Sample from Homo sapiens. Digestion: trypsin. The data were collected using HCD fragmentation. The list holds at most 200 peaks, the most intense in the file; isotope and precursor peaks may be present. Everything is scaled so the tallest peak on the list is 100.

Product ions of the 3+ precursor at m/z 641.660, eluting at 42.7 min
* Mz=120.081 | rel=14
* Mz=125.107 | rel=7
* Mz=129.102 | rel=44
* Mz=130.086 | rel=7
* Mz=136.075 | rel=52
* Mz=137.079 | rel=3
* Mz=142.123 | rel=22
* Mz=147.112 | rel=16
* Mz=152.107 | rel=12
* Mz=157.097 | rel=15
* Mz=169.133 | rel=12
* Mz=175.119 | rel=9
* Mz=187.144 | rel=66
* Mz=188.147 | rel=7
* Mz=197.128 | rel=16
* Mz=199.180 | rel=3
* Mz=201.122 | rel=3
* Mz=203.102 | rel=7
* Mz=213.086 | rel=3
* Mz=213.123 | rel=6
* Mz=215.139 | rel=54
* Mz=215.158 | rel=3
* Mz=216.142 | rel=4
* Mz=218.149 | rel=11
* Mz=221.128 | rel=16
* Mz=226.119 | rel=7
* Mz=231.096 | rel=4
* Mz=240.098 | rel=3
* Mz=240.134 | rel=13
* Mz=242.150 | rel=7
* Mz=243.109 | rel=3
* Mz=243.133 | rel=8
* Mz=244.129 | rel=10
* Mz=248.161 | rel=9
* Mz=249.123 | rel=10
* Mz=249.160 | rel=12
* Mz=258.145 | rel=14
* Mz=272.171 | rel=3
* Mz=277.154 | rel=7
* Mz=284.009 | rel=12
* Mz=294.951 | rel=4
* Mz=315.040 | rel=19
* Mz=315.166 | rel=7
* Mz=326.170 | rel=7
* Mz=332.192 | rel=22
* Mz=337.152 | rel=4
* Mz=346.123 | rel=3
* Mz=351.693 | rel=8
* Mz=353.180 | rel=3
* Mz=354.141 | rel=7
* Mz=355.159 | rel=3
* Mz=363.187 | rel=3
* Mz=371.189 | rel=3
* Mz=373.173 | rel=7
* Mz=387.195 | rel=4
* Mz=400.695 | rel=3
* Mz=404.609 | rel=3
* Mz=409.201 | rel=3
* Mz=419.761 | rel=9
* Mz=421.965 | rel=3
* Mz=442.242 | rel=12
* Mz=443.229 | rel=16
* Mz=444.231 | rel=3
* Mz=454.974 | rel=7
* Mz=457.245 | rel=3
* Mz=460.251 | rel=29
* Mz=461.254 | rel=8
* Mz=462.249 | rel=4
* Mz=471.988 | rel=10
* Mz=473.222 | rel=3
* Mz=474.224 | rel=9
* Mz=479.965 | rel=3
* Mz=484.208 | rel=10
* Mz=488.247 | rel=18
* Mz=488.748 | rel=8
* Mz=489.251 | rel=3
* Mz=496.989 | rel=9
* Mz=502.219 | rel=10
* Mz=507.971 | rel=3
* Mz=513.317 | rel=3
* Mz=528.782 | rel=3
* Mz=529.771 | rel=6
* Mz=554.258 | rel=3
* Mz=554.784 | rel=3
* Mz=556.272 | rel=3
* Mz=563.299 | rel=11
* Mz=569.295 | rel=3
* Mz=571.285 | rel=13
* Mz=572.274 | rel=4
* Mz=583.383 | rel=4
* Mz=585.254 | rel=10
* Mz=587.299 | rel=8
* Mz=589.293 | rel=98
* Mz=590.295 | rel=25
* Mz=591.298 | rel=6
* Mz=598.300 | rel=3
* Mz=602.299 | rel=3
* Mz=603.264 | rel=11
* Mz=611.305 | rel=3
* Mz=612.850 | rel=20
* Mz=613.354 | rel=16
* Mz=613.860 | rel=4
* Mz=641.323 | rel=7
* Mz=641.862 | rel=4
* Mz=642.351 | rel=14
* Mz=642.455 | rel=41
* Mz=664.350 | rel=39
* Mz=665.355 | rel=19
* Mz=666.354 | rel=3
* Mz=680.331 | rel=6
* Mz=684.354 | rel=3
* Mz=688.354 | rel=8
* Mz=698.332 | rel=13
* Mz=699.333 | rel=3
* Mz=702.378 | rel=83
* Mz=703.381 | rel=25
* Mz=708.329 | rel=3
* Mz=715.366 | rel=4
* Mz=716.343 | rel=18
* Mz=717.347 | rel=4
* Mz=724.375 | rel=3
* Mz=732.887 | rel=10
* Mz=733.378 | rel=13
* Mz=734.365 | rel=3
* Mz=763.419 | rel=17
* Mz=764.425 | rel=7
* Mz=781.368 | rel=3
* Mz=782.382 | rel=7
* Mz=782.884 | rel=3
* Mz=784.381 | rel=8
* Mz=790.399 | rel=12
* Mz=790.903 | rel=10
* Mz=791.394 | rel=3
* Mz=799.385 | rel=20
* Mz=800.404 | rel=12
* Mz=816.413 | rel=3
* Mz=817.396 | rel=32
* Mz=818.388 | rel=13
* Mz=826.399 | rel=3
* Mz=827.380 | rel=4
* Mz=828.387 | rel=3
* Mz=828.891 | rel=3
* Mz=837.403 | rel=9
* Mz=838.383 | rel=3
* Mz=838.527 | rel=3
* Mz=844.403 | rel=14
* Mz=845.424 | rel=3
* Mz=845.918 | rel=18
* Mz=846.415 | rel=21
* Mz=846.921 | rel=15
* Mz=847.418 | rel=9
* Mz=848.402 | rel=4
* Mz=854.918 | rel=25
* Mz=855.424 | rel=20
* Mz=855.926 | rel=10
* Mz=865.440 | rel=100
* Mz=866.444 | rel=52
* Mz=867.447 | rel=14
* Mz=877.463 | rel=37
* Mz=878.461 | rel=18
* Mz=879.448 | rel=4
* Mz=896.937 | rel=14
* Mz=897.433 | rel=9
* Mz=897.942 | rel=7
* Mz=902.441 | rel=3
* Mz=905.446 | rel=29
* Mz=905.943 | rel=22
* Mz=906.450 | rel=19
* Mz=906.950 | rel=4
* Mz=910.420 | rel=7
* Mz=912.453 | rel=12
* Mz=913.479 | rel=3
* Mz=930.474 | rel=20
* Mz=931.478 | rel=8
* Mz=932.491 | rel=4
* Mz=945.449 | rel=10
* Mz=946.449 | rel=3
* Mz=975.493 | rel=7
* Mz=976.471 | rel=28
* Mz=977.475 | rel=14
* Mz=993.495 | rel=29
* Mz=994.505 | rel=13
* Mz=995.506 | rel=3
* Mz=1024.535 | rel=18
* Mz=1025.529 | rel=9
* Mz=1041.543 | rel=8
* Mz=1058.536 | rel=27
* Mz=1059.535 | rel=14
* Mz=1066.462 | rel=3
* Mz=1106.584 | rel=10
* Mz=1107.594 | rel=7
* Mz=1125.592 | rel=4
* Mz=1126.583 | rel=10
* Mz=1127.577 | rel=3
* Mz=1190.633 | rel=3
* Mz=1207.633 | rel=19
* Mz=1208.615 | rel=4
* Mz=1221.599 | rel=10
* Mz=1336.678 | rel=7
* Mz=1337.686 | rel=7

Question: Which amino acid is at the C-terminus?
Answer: K (lysine).

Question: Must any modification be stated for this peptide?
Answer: Yes. To be listed: deamidation on Q12.

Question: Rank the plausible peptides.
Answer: LTEDKETLQYLQ(deam)QNAK 99%

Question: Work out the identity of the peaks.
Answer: 129.102 y1-H2O | 130.086 y1-NH3 | 136.075 Imm-Y | 137.079 Imm-Y 13C | 147.112 y1 | 187.144 a2 | 188.147 a2 13C | 197.128 b2-H2O | 201.122 y2-NH3 | 203.102 internal TE-CO | 213.086 internal TE-H2O | 215.139 b2 | 216.142 b2 13C | 218.149 y2 | 231.096 internal TE | 240.134 internal KE-H2O | 242.150 internal LQ | 243.109 internal QN | 243.133 internal LQ(deam) | 244.129 internal DK | 249.160 internal YL-CO | 258.145 internal KE | 277.154 internal YL | 315.166 y3-NH3 | 326.170 b3-H2O | 332.192 y3 | 346.123 internal TED | 351.693 y6++ | 355.159 internal EDK-H2O | 371.189 internal LQ(deam)Q | 373.173 internal EDK | 409.201 b7++ | 442.242 y4-H2O | 443.229 y4-NH3 | 444.231 y4-NH3 13C | 460.251 y4 | 461.254 y4 13C | 529.771 b9++ | 569.295 b5-H2O | 587.299 b5 | 589.293 y5 | 590.295 y5 13C | 591.298 y5 13C2 | 602.299 b10-H2O++ | 611.305 b10++ | 688.354 a6 | 698.332 b6-H2O | 699.333 b6-H2O 13C | 702.378 y6 | 703.381 y6 13C | 716.343 b6 | 717.347 b6 13C | 724.375 y12-NH3++ | 732.887 y12++ | 790.399 y13++ | 790.903 y13++ 13C | 799.385 b7-H2O | 817.396 b7 | 845.918 y14-H2O++ | 846.415 y14-NH3++ | 846.921 y14-NH3++ 13C | 847.418 y14-NH3++ 13C2 | 854.918 y14++ | 855.424 y14++ 13C | 855.926 y14++ 13C2 | 865.440 y7 | 866.444 y7 13C | 867.447 y7 13C2 | 896.937 y15-NH3++ | 897.433 y15-NH3++ 13C | 897.942 y15-NH3++ 13C2 | 905.446 y15++ | 905.943 y15++ 13C | 906.450 y15++ 13C2 | 906.950 y15++ 13C3 | 930.474 b8 | 931.478 b8 13C | 976.471 y8-NH3 | 977.475 y8-NH3 13C | 993.495 y8 | 994.505 y8 13C | 995.506 y8 13C2 | 1058.536 b9 | 1059.535 b9 13C | 1106.584 y9 | 1107.594 y9 13C | 1207.633 y10 | 1221.599 b10 | 1336.678 y11 | 1337.686 y11 13C

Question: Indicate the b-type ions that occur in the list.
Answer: b2, b5, b6, b7, b8, b9 and b10.

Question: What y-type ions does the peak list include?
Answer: y1, y2, y3, y4, y5, y6, y7, y8, y9, y10, y11, y12, y13, y14 and y15.

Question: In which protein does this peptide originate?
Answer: Gamma-tubulin complex component 2 (TUBGCP2, Q9BSJ2), residues 88 to 103.